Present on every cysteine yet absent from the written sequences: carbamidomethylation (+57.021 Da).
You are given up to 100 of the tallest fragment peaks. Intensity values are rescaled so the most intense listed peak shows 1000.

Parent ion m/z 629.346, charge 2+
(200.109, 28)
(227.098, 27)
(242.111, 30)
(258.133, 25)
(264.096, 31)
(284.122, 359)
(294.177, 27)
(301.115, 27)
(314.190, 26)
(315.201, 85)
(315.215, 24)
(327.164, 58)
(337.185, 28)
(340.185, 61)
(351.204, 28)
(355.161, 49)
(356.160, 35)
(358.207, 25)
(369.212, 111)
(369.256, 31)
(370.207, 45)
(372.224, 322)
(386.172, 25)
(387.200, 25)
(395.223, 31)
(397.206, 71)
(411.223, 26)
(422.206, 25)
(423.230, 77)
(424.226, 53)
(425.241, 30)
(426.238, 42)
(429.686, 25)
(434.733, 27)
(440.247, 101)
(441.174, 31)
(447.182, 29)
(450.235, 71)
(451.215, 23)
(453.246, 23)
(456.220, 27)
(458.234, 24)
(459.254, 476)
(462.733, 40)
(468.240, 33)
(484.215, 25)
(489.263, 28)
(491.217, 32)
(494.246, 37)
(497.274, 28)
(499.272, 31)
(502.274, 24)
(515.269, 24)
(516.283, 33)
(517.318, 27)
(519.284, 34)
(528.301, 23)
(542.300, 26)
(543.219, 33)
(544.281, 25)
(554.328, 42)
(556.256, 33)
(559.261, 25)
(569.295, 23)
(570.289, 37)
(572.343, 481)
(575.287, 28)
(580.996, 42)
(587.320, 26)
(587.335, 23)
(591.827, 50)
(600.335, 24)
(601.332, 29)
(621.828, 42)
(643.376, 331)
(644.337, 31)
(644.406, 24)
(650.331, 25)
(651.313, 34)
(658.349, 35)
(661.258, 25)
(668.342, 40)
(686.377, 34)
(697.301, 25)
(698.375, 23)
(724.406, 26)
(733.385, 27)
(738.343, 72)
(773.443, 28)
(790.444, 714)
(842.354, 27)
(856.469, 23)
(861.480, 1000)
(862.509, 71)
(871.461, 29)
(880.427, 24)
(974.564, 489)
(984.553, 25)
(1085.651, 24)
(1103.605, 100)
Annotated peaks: 242.11 -> int SGP | 284.12 -> b3 | 315.20 -> y3 | 340.19 -> int PEL | 369.21 -> a4 | 372.22 -> y4 | 397.21 -> b4 | 411.22 -> int PELA | 440.25 -> a5 | 450.24 -> b5-H2O | 459.25 -> y5 | 468.24 -> b5 | 554.33 -> y6-H2O | 572.34 -> y6 | 591.83 -> y12-H2O++ | 643.38 -> y7 | 668.34 -> b7-H2O | 790.44 -> y8 | 861.48 -> y9 | 974.56 -> y10 | 1103.61 -> y11
Likeliest peptide: GPELAFAISGPAK 99%
Modifications: none
Elemental formula: C58H92N14O17
Cleavages seen: 9 of 12
Source protein: Coagulation factor XIII A chain (LOC106578630, A0A1S3NCB4)
Location: 531-543
Neutral mass: 1256.677 Da
Stretches of unproven order: G1-P2, P11-K13

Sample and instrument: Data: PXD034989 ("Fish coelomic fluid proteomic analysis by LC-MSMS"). enzyme=trypsin. Spectrometer: timsTOF Pro.